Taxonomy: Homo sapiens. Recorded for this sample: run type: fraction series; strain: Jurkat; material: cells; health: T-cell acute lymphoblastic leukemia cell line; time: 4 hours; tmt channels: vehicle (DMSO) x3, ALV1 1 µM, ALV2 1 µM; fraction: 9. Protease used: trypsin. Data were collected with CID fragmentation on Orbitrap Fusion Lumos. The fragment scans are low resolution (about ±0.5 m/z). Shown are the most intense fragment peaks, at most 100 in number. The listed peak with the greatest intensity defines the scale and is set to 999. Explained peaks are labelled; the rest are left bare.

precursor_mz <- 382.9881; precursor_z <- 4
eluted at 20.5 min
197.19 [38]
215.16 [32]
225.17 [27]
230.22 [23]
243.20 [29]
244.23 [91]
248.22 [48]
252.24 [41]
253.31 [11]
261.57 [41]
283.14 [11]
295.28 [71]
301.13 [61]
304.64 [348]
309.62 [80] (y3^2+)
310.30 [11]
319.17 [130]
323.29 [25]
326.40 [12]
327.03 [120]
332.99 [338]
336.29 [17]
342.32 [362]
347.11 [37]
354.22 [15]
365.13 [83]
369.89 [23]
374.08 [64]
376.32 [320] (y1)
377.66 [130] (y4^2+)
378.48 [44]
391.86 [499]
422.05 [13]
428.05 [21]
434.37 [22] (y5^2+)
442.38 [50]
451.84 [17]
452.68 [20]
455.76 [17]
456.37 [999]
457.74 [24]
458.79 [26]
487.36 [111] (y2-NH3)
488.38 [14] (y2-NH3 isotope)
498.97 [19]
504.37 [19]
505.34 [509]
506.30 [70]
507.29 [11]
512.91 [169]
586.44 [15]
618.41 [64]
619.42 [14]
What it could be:
1) [+229.1629]-TLSMLHLQK[+229.1629] - strong
Modified residues: a TMT 6/10/11-plex tag on the N-terminus and a TMT 6/10/11-plex tag on K9
Theoretical neutral mass: 1527.9213 Da
Protein's organism: Homo sapiens
Order not fixed by the main ion series: T1-M4, L7-Q8